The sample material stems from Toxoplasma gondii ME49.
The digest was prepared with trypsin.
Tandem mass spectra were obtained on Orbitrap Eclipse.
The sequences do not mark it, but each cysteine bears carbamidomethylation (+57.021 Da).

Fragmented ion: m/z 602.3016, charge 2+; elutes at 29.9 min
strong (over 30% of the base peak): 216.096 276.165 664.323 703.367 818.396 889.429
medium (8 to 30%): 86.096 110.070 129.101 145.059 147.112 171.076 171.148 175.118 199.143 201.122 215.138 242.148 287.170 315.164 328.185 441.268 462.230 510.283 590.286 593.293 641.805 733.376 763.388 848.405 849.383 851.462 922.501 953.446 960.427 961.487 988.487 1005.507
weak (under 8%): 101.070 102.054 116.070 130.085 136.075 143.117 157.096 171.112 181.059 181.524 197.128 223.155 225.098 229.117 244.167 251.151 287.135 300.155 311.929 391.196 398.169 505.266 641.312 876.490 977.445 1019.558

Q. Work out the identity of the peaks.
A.
889.43 y8
216.10 b3
818.40 y7
276.17 y2
703.37 y6
593.29 precursor-H2O 2+
86.10 imm L/I
175.12 y1
590.29 y5
145.06 b2
988.49 y9
315.16 b4
201.12 internal DL-CO
462.23 y4
242.15 internal LQ
287.17 a4
391.20 y3
143.12 internal AV-CO
171.11 internal AV
101.07 imm Q
229.12 internal DL
300.16 internal ADL

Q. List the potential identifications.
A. SGAVADLQADTR
Match probability: 0.99
Probable co-eluting peptide: VVELVGGGSASTK/2 at m/z 602.33, with y1 147.11, b2 199.14, b3 328.19, b4 441.27, y8 664.32, y9 763.39